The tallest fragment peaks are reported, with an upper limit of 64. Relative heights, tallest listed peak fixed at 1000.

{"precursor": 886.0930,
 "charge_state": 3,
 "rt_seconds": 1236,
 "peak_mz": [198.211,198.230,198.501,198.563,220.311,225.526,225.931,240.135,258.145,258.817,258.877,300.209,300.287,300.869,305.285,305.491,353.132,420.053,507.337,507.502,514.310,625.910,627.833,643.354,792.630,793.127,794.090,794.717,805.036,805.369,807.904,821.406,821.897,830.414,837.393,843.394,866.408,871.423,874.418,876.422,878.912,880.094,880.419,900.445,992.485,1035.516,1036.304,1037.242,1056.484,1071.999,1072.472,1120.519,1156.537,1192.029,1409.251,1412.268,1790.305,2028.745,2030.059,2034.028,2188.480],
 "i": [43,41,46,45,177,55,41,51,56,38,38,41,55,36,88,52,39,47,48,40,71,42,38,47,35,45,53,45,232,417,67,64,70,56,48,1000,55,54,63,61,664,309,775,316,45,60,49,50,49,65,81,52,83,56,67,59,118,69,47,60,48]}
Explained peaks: y(5) = 514.31; y(6) +E = 643.35; y(8) +QE = 900.45; y(14)^2 = 807.90; b(3) +ASV = 258.15; b(15)^2 = 821.41; b(16)^2 +D = 878.91; b(19)^2 +QEE = 1072.00; y(18)-NH3^2 = 1056.48; y(19)-NH3^2 = 1120.52; b(3)-H2O = 240.14; precursor-H2O^3 = 880.09; precursor-NH3^3 = 880.42
Assignment: ASVAAQQQEEARRSEDQEEGGRPK
Confidence in the match: high
Elemental formula: C105H174N38O43
Precursor error: -1.0 ppm
Backbone bonds with an ion: 6 of 23
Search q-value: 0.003
From protein: E3 ubiquitin-protein ligase ZNF598 (ZNF598, Q86UK7)
Protein positions: 351-374
Observed mass: 2655.257 Da
Residues whose order the peaks leave open: A1-V3, A4-E10, A11-E15, Q17-E18, G20-K24

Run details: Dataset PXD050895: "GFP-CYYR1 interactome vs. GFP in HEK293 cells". Species of origin: Homo sapiens. Recorded for this sample: strain: HEK293; material: cell lysate; extract: GFP-Trap affinity pull-down. The sample was digested using trypsin. Acquired on Q Exactive HF-X with HCD.